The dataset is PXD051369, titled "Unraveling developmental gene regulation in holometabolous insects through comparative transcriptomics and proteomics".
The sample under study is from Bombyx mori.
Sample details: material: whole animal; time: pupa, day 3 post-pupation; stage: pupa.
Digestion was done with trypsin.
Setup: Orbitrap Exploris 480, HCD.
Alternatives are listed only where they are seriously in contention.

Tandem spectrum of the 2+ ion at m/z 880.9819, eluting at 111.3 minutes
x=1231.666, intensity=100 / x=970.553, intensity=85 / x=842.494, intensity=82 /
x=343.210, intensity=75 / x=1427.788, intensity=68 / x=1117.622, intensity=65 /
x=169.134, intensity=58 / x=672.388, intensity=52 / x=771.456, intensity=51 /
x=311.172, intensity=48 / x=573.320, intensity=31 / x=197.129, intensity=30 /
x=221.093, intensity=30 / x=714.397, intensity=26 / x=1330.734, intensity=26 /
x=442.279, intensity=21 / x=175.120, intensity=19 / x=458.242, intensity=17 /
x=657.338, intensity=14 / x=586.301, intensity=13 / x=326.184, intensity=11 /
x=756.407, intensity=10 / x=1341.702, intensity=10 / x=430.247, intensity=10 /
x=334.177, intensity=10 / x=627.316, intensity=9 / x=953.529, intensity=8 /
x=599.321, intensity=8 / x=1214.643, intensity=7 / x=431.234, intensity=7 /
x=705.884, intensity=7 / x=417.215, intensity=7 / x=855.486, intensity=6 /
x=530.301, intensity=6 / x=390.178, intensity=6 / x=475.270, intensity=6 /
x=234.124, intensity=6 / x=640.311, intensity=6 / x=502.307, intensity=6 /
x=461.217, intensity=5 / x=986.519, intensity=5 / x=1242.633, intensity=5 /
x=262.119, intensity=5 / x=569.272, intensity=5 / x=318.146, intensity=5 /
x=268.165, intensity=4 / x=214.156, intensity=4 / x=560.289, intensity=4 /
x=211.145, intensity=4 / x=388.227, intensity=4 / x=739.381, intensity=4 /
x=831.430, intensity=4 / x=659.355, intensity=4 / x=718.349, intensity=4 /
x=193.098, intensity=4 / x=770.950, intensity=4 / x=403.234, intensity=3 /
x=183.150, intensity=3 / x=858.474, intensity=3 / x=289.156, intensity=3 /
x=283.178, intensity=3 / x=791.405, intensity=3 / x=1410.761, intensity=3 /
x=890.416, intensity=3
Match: YGLPVNFQAVVMVPAR (99%)
Modifications: none; Theoretical neutral mass: 1759.9443 Da; Precursor mass error: +2.8 ppm; Share of listed intensity explained: 89%; Bonds covered: 13 of 15; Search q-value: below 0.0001; From protein: V-type proton ATPase subunit C (692828, Q2F673); Residues: 309-324; Organism: Bombyx mori; Neutral mass: 1759.949 Da; Order not fixed by the main ion series: Y1-G2, P14-A15
Peak assignments: 175.120 is y1; 343.210 is y3; 442.279 is y4; 573.320 is y5; 672.388 is y6; 771.456 is y7; 842.494 is y8; 970.553 is y9; 1117.622 is y10; 1231.666 is y11; 1330.734 is y12; 1427.788 is y13; 714.397 is y13²⁺; 221.093 is b2; 334.177 is b3; 431.234 is b4; 530.301 is b5; 791.405 is b7; 326.184 is y3-NH3; 953.529 is y9-NH3; 1214.643 is y11-NH3; 1410.761 is y13-NH3; 705.884 is y13-NH3²⁺; 627.316 is b6-NH3; 193.098 is a2; 403.234 is a4; 502.307 is a5; 169.134 is int. PV-CO; 183.150 is int. LP-CO; 197.129 is int. PV; 211.145 is int. LP; 234.124 is int. NF-CO; 262.119 is int. NF; 268.165 is int. GLP; 311.172 is int. PVN; 390.178 is int. NFQ; 458.242 is int. PVNF; 461.217 is int. NFQA; 586.301 is int. PVNFQ; 657.338 is int. PVNFQA